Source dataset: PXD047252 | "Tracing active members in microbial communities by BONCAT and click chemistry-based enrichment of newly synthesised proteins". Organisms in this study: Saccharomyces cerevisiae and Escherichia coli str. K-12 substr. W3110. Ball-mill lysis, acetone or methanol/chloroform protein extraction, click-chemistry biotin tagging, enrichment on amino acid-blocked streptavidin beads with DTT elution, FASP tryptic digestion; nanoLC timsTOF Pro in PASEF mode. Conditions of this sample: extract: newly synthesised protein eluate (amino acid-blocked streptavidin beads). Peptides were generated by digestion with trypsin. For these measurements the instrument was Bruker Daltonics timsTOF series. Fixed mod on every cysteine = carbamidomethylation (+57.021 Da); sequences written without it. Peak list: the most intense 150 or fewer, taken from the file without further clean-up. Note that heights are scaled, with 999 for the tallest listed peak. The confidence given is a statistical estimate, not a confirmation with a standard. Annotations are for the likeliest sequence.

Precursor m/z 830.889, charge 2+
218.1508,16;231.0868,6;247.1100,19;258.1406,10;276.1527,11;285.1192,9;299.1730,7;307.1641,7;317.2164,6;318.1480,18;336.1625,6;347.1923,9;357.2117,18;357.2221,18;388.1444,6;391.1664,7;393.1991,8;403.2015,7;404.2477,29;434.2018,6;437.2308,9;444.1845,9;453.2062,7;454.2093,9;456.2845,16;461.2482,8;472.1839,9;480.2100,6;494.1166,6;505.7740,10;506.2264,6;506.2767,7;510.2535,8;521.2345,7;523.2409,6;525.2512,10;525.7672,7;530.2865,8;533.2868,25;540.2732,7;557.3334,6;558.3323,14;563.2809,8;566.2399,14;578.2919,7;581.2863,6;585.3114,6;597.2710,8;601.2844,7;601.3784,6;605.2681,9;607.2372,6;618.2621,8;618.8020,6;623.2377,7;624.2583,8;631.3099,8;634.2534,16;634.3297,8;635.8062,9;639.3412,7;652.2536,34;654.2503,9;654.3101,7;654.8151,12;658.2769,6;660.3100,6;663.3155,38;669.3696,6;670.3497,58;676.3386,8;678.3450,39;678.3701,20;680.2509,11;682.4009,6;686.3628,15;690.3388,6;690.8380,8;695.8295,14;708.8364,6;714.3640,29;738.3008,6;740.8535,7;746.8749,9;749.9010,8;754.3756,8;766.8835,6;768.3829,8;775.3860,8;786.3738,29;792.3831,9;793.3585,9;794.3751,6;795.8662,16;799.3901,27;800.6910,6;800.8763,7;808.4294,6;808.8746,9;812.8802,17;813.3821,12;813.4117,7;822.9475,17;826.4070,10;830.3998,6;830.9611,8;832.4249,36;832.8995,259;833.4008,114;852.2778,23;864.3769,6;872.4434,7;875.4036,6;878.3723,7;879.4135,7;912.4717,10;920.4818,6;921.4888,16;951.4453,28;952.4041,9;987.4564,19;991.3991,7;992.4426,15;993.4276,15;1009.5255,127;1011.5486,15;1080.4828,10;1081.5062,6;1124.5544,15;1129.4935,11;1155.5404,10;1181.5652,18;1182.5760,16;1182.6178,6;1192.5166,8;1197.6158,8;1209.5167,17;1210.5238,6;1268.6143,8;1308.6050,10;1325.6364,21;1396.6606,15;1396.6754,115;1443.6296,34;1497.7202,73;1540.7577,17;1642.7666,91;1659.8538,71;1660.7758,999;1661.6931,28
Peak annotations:
precursor	1660.7758
y9	1009.5255
y14	1396.6754
y15	1497.7202
y6	670.3497
y13^2	663.3155
b7	652.2536
b14	1443.6296
b15^2	786.3738
y4	404.2477
y7	799.3901
y5	533.2868
y13	1325.6364
b2-H2O	247.1100
b3-H2O	318.1480
y11	1181.5652
y2	218.1508
y11 M+1	1182.5760
y10	1124.5544
y13-NH3	1308.6050
y8	912.4717
a7	624.2583
y12	1268.6143
y13-H2O^2	654.3101
y15-NH3^2	740.8535
internal HESV	453.2062
b5	480.2100
y3	317.2164
Likeliest peptide: YTAGSGDPLEHESVKA [0.99]
Formula: C71H109N19O27
Share of listed intensity explained: 51%
Cleavages seen: 15 of 15
Protein: Phosphoglucosamine mutase (glmM, Q8X9L2)
Location: 378-393
Observed mass: 1659.763 Da
Termini: one end was not made by the enzyme
Residues the ladder does not order: none